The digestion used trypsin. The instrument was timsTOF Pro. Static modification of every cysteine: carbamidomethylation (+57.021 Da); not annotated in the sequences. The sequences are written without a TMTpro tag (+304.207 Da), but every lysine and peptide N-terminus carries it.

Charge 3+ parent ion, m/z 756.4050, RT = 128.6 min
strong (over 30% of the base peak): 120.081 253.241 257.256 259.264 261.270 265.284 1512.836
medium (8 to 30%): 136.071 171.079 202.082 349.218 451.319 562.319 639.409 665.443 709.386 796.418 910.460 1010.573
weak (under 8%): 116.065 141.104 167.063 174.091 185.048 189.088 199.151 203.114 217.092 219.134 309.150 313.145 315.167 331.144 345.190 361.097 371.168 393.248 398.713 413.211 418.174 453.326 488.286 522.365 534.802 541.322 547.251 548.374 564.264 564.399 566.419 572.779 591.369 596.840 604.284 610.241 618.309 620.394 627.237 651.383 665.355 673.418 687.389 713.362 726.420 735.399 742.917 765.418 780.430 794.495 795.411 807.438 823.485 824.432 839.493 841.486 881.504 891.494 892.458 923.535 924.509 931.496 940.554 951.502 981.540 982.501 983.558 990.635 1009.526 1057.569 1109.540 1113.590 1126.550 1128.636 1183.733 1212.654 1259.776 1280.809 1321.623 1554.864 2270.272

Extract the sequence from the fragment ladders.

The neutral mass calculated from the precursor m/z 756.4050 and charge 3+ is 2266.193 Da.

Here is the y series, read from the C-terminus and starting from water plus a proton (19.018):
y1 451.319: +432.301 = K(+304.21)
y2 564.399: +113.080 = L/I
y3 665.443: +101.044 = T
y4 794.495: +129.052 = E
y5 923.535: +129.040 = E
y6 1010.573: +87.038 = S
What is left from the last y ion to MH+: 1256.63 = an unread stretch

b-ion series, N-terminus onward, starting at 1.007 (a proton):
b ion 562.319: +561.312 = tentatively A + W, or E + Q, after taking off the terminal +304.21, order unknown
b ion 709.386: +147.067 = F
b ion 796.418: +87.032 = S
b ion 910.460: +114.042 = N

Across the two ladders, b 910.460 to the complement of y 1010.573: 347.17 = an unread stretch

Together the steps give <gap 561.312>FSN<gap 347.17>SEETLK, with each open stretch written as its mass. Mass does not tell L from I, so L stands for either.

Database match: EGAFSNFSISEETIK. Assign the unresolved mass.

561.312: (tmtpro)-EGA, 561.308 by calculation
347.17: FSI, 347.185 by calculation
Whole peptide: calculated 2266.198 Da, measured 2266.193.

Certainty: secure
Matched peaks: immonium F 120.081; b3 562.319; b6 910.460; y1 451.319; y6 1010.573; y3 665.443; b4 709.386; b5 796.418; y4 794.495; b6-H2O 892.458; y2 564.399; b8-H2O 1126.550; y5 923.535; y8-H2O^2 596.840